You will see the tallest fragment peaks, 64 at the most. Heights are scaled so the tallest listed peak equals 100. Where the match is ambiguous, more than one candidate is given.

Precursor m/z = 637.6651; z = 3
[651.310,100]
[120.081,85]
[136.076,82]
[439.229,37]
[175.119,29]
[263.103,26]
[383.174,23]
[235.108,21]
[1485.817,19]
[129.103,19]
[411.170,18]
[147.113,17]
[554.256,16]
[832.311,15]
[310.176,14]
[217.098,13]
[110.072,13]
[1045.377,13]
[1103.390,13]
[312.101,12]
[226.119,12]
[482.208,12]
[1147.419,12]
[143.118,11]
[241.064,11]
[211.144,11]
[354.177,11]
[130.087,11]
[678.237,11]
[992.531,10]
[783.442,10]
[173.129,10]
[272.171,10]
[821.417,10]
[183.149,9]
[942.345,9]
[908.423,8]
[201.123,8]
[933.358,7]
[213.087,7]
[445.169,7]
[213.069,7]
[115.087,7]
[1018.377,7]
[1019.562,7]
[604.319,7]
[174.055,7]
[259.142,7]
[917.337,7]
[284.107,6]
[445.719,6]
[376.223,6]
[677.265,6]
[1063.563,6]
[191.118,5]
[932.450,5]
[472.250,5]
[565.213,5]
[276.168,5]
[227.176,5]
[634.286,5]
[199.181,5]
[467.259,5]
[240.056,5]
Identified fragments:
- immonium H, 110.072
- immonium F, 120.081
- y1-H2O, 129.103
- y1-NH3, 130.087
- immonium Y, 136.076
- y1, 147.113
- a2, 235.108
- b2, 263.103
- y2, 310.176
- internal-PQQ, 354.177
- internal-PQQL, 467.259
- internal-PQQLH, 604.319
- y7, 783.442
- y9, 1019.562
- y13, 1485.817
Best hit: FDYPQQLHVAFAALYK
Est. probability: 90%
Precursor mass error: +0.4 ppm

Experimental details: The study covers Spodoptera frugiperda and Trichoplusia ni. Conditions of this sample: strain: Sf21; material: cells; extract: tryptic peptides, high pH reversed-phase prefractionated; method: MaxQuant Andromeda peak list, HCD FTMS. Proteins were digested with trypsin. Where isotope peaks gave a fragment's charge, it was converted to its singly charged m/z.